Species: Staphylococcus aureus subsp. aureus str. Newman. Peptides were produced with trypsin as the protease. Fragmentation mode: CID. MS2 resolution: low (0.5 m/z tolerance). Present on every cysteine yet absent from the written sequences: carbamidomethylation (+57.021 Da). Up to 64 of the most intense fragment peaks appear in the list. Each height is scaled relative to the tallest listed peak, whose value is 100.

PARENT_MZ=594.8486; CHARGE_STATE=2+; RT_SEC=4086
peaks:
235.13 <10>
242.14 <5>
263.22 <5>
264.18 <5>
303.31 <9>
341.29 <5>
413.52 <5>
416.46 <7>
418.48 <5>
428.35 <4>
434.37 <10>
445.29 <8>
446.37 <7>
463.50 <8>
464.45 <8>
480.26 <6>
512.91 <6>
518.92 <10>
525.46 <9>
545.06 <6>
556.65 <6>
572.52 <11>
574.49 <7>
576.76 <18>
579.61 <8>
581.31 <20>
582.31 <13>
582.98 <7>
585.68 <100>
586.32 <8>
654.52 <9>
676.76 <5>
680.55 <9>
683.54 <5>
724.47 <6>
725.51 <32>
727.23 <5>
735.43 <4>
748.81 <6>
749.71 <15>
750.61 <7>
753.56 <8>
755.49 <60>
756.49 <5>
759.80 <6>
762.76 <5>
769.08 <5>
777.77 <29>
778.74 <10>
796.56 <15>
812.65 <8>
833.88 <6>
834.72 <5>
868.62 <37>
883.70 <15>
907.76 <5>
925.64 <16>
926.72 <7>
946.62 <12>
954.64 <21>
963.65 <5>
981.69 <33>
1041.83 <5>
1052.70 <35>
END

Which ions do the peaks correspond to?
445.29	y3+ +YPR[Label:13C(6)15N(4)]
755.49	y5+ +YF
868.62	y6+ +I
981.69	y7+ +I
1052.70	y8+ +A
434.37	b4+
907.76	b7+ +YFY
428.35	y3-NH3+
963.65	y7-H2O+
303.31	b3-H2O+
416.46	b4-H2O+
579.61	b5-H2O+
585.68	precursor-H2O++
756.49	y5+ isotope

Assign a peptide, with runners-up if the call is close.
K[Label:13C(6)15N(2)]AIIYFYPR[Label:13C(6)15N(4)], probability 0.99

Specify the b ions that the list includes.
b4 and b7.

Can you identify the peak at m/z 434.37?
m/z 434.37 is labelled b4+, which refers to the first 4 residues (KAII), charge 1+.